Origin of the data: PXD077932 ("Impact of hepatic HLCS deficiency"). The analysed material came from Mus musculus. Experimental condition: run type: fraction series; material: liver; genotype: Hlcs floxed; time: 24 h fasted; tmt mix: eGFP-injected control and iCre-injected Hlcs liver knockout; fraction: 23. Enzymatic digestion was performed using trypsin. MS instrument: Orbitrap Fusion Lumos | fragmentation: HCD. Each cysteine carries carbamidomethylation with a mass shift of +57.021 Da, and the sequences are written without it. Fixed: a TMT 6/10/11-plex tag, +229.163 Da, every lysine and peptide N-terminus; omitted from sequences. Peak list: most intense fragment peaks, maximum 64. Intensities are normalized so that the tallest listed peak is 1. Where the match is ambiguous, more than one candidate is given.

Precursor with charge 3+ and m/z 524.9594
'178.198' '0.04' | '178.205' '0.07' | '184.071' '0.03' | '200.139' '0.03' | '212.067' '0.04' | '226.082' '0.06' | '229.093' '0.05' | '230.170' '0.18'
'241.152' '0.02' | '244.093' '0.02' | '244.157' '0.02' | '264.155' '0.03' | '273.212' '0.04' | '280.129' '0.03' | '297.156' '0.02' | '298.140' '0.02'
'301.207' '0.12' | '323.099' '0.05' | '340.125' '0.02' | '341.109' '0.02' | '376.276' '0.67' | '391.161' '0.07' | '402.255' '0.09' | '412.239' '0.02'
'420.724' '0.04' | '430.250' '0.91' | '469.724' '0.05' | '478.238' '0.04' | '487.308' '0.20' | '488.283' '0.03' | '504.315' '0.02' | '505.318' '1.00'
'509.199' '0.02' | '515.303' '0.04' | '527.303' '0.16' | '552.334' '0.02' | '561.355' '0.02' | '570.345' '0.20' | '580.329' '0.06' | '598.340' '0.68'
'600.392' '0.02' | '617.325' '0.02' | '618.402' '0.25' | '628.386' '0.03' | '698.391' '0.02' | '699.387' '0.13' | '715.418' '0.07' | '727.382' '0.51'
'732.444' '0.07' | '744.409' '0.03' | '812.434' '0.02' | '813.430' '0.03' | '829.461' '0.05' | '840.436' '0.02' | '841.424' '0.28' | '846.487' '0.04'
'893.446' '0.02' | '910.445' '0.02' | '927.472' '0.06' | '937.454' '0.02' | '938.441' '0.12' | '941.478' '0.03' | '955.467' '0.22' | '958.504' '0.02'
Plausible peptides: {"AEPAENNLEK": 0.99}
Calculated mass: 1571.8561 Da
Precursor error: +0.2 ppm
Bonds covered: 9 of 9
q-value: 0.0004
From protein: Aquaporin-9 (Aqp9, Q9JJJ3)
Location: 279-288
Measured neutral mass: 1571.856 Da
Ions assigned:
505.318 y2
430.250 b2
598.340 b4
376.276 y1
727.382 b5
841.424 b6
618.402 y3
955.467 b7
487.308 y2-H2O
570.345 a4
230.170 whole tag
527.303 b3
699.387 a5
301.207 b1
938.441 b7-NH3
402.255 a2
732.444 y4
715.418 y4-NH3
580.329 b4-H2O
927.472 a7
226.082 int. EN-H2O
229.093 int. NN
829.461 y5-NH3
273.212 a1
846.487 y5
280.129 int. EPA-H2O
813.430 a6
244.093 int. EN
298.140 int. EPA
958.504 y6-NH3
244.157 y2-H2O^2+
412.239 b2-H2O
600.392 y3-H2O
937.454 b7-H2O